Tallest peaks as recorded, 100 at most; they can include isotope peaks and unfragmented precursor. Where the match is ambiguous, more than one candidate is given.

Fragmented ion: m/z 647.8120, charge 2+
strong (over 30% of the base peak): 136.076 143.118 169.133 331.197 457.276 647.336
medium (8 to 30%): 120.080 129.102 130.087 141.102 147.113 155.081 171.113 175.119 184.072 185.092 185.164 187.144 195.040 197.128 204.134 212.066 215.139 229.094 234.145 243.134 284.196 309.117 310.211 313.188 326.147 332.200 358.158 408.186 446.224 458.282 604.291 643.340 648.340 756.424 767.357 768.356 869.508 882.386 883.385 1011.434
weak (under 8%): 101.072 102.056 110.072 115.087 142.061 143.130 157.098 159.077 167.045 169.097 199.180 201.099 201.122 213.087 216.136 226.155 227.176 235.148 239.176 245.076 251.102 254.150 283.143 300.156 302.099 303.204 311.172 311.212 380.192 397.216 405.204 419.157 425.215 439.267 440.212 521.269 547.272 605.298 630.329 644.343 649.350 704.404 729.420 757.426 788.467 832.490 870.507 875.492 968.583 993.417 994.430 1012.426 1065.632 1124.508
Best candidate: GLLEDYGTDPSK
How sure: high, 99%
Modified residues: none
Calculated monoisotopic mass: 1293.6089 Da
Mass error: +0.5 ppm
Backbone bonds with an ion: 10 of 11
Termini: one end was not made by the enzyme
Residues the ladder does not order: G1-L2
Labelled peaks: 147.113 y1, 234.145 y2, 331.197 y3, 446.224 y4, 547.272 y5, 604.291 y6, 767.357 y7, 882.386 y8, 1011.434 y9, 1124.508 y10, 171.113 b2, 284.196 b3, 129.102 y1-H2O, 130.087 y1-NH3, 216.136 y2-H2O, 313.188 y3-H2O, 993.417 y9-H2O, 143.118 a2, 358.158 int(LED), 102.056 imm. E, 136.076 imm. Y, 235.148 y2 iso1, 332.200 y3 iso1, 605.298 y6 iso1, 768.356 y7 iso1, 883.385 y8 iso1

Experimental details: Sample organism: Phaeodactylum tricornutum. Recorded for this sample: strain: Pt1 CCMP2561; material: cells; time: 7 days. Digestion enzyme: trypsin. Fragmentation was carried out by HCD, with Q Exactive HF as the instrument.